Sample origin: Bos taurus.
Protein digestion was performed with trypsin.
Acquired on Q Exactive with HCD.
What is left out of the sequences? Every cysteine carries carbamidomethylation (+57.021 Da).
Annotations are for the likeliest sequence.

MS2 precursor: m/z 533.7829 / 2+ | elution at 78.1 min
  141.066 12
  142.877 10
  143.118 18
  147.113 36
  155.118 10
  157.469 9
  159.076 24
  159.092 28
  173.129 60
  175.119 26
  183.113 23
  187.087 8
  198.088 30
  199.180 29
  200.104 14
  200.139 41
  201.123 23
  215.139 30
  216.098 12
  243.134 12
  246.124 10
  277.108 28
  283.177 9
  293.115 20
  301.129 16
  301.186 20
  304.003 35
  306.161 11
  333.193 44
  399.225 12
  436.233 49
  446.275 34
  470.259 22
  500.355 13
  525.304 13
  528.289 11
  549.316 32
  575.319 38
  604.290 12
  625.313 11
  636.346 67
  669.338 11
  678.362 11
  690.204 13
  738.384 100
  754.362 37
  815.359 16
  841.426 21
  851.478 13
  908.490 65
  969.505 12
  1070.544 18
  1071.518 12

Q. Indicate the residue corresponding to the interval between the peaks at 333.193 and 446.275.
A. Gap 113.082: leucine or isoleucine (L/I), residue mass 113.084.

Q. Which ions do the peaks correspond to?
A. {"147.11": "y1", "333.19": "y2", "446.28": "y3", "575.32": "y4", "738.38": "y5", "908.49": "y7", "159.08": "b2", "216.10": "b3", "141.07": "b2-H2O", "198.09": "b3-H2O", "159.09": "imm. W"}

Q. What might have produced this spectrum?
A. GTGLYELWK 99%

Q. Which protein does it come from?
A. Elongator complex protein 3 (ELP3, Q2KJ61), residues 325 to 333.